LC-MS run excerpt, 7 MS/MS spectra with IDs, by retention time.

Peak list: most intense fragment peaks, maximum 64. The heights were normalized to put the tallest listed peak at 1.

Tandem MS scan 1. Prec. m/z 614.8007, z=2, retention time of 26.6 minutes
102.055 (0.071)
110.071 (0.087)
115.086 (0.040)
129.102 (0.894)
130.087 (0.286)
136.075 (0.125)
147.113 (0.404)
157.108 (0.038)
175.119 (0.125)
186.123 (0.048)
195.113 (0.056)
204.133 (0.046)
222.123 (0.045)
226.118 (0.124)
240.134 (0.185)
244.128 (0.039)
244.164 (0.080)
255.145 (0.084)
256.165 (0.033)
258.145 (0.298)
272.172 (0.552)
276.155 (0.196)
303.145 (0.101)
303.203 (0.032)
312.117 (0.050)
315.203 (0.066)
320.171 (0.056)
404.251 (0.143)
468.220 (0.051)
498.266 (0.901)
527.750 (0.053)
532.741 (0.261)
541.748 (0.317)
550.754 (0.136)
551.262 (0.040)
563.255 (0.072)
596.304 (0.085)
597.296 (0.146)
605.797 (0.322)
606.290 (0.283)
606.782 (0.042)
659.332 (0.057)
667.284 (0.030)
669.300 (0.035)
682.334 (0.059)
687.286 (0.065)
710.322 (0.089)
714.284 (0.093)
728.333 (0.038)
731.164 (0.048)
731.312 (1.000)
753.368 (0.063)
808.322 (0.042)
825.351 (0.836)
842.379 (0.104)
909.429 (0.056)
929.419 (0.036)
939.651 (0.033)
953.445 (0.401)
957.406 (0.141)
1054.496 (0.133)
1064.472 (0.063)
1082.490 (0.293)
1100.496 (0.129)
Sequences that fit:
1) YRENFDKEK	almost certain
Modifications: none; Mass error: -1.3 ppm; Share of listed intensity explained: 54%; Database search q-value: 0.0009
Ion assignments: 129.102 (y1-18), 825.351 (b6), 147.113 (y1), 953.445 (b7), 605.797 (parent-18^2), 541.748 (b8^2), 258.145 (y2-18), 1082.490 (b8), 130.087 (y1-17), 606.290 (parent-17^2), 532.741 (b8-18^2), 276.155 (y2), 404.251 (y3), 1054.496 (a8), 136.075 (Y immonium), 303.145 (b2-17), 710.322 (b5), 563.255 (b4), 102.055 (E immonium), 1064.472 (b8-18), 682.334 (a5), 909.429 (y7), 320.171 (b2), 468.220 (b7-18^2), 808.322 (b6-17), 244.128 (int DK)

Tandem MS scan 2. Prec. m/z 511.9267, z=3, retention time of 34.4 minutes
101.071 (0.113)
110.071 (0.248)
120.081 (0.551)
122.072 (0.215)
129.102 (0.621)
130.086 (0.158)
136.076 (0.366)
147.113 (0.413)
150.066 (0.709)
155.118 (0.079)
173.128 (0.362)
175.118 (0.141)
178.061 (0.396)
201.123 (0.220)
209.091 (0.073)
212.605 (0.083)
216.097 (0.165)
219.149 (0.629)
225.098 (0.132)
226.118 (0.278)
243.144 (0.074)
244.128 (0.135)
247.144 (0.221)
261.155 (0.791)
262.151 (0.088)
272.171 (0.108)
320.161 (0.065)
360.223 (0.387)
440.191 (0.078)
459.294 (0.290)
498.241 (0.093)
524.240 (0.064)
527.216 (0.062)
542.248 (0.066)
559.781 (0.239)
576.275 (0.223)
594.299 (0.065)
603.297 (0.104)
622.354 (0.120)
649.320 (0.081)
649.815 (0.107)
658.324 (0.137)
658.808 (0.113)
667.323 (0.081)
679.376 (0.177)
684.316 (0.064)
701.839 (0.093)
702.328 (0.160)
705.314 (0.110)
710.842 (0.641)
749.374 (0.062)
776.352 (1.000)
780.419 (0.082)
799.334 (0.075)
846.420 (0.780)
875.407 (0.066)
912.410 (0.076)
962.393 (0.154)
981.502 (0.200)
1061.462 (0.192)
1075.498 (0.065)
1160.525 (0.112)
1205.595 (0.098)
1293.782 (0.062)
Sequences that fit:
1) LSQSHSNTGYVVNK	almost certain
Modifications: none; Mass error: -0.0 ppm; Share of listed intensity explained: 49%; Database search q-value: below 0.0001; Source protein: Caveolae-associated protein 4 (Cavin4, A2AMM0); Protein positions: 75-88; Protein's organism: Mus musculus
Ion assignments: 261.155 (y2), 710.842 (y13^2), 129.102 (y1-18), 147.113 (y1), 360.223 (y3), 136.076 (Y immonium), 173.128 (a2), 459.294 (y4), 110.071 (H immonium), 559.781 (y10^2), 201.123 (b2), 981.502 (y9), 679.376 (y6), 216.097 (int SQ), 702.328 (y13-17^2), 130.086 (y1-17), 658.324 (y12-18^2), 244.128 (y2-17), 225.098 (int SH), 622.354 (y5), 658.808 (y12-17^2), 101.071 (Q immonium), 603.297 (y11^2), 1205.595 (y11), 701.839 (y13-18^2), 780.419 (y7), 667.323 (y12^2), 912.410 (b9), 243.144 (y2-18), 594.299 (y11-18^2), 320.161 (int GYV)

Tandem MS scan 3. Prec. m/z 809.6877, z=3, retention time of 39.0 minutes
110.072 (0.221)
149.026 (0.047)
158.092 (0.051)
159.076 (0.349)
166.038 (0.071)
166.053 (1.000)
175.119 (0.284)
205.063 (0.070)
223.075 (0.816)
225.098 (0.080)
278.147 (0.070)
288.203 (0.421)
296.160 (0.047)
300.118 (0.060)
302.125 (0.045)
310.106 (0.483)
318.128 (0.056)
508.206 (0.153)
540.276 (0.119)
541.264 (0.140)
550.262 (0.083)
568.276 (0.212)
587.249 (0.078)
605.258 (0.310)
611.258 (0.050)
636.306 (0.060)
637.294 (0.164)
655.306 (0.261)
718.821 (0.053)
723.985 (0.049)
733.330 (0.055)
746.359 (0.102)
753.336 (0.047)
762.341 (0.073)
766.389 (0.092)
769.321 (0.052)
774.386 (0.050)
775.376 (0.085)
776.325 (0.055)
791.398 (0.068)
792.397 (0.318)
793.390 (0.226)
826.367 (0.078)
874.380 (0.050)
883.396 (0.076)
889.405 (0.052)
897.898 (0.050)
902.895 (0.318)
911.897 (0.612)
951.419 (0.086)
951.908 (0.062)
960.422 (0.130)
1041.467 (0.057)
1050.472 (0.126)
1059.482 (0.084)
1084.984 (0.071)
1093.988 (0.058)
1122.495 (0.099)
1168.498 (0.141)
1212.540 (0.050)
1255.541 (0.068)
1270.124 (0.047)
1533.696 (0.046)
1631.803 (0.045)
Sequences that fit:
1) ETSLHSPSNTSASHSQGGGPPTSGM(ox)	almost certain
Modifications: oxidation on M25; Mass error: +0.3 ppm; Share of listed intensity explained: 72%; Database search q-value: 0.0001; Source protein: Synaptophysin-like protein 1 (Sypl1, O09117); Protein positions: 237-261; Protein's organism: Mus musculus
Ion assignments: 166.053 (y1), 223.075 (y2), 911.897 (b19^2), 310.106 (y3), 159.076 (y2-64), 902.895 (b19-18^2), 605.258 (y6), 655.306 (b6), 110.072 (H immonium), 568.276 (b5), 637.294 (b6-18), 508.206 (y5), 541.264 (y6-64), 960.422 (b20^2), 1050.472 (b22-18^2), 540.276 (a5), 1122.495 (b24-18^2), 951.419 (b20-18^2), 1059.482 (b22^2), 550.262 (b5-18), 225.098 (int HS), 826.367 (b16^2), 587.249 (y6-18), 883.396 (b18^2), 762.341 (b15^2), 278.147 (int PPT-18), 205.063 (y2-18), 951.908 (b20-17^2), 300.118 (b3-18), 1093.988 (b23-18^2), 318.128 (b3), 776.325 (y9), 718.821 (b14^2), 1212.540 (b12), 874.380 (b18-18^2), 296.160 (int PPT), 753.336 (b15-18^2)

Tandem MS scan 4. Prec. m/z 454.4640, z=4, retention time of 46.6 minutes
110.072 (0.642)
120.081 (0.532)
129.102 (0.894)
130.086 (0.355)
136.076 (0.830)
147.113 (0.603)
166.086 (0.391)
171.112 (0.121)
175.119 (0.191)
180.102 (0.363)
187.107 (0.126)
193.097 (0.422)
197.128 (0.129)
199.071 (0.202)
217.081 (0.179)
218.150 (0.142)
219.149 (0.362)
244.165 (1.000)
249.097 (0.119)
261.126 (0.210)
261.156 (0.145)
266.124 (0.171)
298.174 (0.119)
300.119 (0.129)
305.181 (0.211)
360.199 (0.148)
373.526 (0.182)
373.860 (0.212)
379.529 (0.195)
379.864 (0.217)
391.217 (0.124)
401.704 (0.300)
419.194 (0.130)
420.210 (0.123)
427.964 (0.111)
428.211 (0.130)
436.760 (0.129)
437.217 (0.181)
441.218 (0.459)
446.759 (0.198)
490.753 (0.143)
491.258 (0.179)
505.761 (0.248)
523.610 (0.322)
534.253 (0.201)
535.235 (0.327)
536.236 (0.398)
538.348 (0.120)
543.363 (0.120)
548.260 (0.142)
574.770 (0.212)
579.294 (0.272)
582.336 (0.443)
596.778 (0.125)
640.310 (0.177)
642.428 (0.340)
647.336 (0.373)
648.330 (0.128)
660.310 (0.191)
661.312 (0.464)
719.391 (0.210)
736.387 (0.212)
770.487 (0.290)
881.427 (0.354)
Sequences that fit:
1) IGYSDPSDVPDKHC(cam)PK	highly likely
Modifications: carbamidomethylation on C14; Mass error: -2.0 ppm; Share of listed intensity explained: 36%; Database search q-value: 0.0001; Source protein: Titin (Ttn, A2ASS6); Protein positions: 21459-21474; Protein's organism: Mus musculus
Ion assignments: 244.165 (y2), 129.102 (y1-18), 136.076 (Y immonium), 110.072 (H immonium), 147.113 (y1), 441.218 (y7^2), 536.236 (b5), 130.086 (y1-17), 881.427 (y7), 640.310 (y11^2), 490.753 (y8^2), 548.260 (y9^2), 300.119 (int SDP), 171.112 (b2)

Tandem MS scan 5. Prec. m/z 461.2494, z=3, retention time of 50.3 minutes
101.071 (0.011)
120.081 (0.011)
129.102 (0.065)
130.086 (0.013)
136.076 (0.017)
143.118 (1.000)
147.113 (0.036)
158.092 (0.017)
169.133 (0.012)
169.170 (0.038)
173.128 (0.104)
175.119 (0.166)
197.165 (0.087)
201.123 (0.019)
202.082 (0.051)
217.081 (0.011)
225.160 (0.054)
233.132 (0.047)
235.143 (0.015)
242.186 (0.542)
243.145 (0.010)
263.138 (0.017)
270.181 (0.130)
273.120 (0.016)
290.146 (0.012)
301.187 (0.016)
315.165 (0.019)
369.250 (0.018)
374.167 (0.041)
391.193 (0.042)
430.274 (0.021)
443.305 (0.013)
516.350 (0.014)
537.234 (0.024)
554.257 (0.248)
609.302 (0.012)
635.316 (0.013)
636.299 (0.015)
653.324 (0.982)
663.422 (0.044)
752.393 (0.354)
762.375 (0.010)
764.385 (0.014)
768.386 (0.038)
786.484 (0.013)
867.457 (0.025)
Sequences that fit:
1) TVSNLVSENKYK	highly likely
Modifications: none; Mass error: +1.1 ppm; Share of listed intensity explained: 7%; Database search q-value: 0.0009; Source protein: Nebulin (Neb, A0A571BF58); Protein positions: 6401-6412; Protein's organism: Mus musculus
Ion assignments: 173.128 (a2), 129.102 (y1-18), 768.386 (y6), 147.113 (y1), 867.457 (y7), 201.123 (b2), 136.076 (Y immonium), 130.086 (y1-17), 609.302 (b11-18^2)

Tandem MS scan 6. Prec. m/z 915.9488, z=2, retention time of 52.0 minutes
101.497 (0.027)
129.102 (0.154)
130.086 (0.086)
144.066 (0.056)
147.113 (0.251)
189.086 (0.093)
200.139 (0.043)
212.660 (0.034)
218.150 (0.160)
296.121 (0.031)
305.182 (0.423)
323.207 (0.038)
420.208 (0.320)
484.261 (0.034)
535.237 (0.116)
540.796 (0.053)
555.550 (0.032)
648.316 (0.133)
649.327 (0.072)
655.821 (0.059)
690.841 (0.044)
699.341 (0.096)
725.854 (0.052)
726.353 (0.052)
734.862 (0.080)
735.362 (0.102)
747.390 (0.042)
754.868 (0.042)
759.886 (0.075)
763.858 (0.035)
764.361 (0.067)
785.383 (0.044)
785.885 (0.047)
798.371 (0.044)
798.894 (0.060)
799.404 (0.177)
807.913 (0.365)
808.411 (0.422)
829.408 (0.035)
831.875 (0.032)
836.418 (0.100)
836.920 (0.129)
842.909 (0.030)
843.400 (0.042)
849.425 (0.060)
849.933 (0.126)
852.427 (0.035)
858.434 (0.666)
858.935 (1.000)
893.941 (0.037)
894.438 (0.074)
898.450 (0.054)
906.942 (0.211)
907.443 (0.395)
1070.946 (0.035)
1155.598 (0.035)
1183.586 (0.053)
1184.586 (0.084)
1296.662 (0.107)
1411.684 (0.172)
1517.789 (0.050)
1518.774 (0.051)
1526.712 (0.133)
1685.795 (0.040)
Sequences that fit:
1) DTPPKREEMVLDDSAK	almost certain
Modifications: none; Mass error: +0.1 ppm; Share of listed intensity explained: 75%; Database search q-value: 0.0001; Source protein: Sarcoplasmic/endoplasmic reticulum calcium ATPase 1 (Atp2a1, Q8R429); Protein positions: 568-583; Protein's organism: Mus musculus
Ion assignments: 858.935 (y15^2+i), 858.434 (y15^2), 305.182 (y3), 808.411 (y14^2+i), 907.443 (parent-17^2), 807.913 (y14^2), 420.208 (y4), 147.113 (y1), 906.942 (parent-18^2), 799.404 (y14-17^2), 1411.684 (b12), 218.150 (y2), 129.102 (y1-18), 1526.712 (b13), 648.316 (y6), 849.933 (y15-17^2), 535.237 (y5), 1296.662 (b11), 189.086 (a2), 130.086 (y1-17), 849.425 (y15-18^2), 798.894 (y14-18^2), 1183.586 (b10), 798.371 (b14-18^2), 200.139 (y2-18), 747.390 (y7), 323.207 (int PPK), 763.858 (b13^2), 296.121 (b3-18)

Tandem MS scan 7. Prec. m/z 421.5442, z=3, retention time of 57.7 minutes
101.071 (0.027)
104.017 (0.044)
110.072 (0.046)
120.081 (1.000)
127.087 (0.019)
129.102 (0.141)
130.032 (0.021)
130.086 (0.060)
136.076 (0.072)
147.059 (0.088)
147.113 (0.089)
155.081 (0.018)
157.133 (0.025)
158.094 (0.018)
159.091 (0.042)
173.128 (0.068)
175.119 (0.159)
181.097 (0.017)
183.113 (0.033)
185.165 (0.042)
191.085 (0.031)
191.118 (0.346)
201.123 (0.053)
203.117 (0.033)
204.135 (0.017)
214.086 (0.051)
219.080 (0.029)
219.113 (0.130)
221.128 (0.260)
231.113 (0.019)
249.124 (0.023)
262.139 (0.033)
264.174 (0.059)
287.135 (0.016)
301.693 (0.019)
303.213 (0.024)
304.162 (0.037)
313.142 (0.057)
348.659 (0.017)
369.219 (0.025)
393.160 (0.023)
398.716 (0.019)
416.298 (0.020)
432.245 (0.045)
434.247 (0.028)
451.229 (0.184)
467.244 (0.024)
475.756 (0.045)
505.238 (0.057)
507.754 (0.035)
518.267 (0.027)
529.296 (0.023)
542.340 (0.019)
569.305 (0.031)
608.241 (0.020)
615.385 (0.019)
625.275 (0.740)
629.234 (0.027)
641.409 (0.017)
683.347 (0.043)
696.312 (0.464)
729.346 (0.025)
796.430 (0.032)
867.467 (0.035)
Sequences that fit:
1) TFM(ox)ALNHGLDK	almost certain
Modifications: oxidation on M3; Mass error: -1.4 ppm; Share of listed intensity explained: 37%; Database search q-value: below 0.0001; Source protein: Stromal interaction molecule 1 (Stim1, P70302); Protein positions: 582-592; Protein's organism: Mus musculus
Ion assignments: 120.081 (F immonium), 221.128 (a2), 129.102 (y1-18), 147.113 (y1), 130.086 (y1-17), 110.072 (H immonium), 475.756 (y9-64^2), 432.245 (y4), 683.347 (y6), 507.754 (y9^2), 867.467 (y8), 262.139 (y2), 796.430 (y7), 569.305 (y5), 249.124 (b2), 398.716 (y7^2), 231.113 (b2-18)

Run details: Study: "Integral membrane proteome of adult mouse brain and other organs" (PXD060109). The sample is from Mus musculus. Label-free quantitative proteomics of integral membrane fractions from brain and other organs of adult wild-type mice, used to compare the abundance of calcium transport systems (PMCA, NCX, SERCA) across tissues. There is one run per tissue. Conditions of this sample: genotype: wild type; material: skeletal muscle; extract: integral membrane fraction (carbonate-extracted); time: adult. Proteolytic enzyme: trypsin.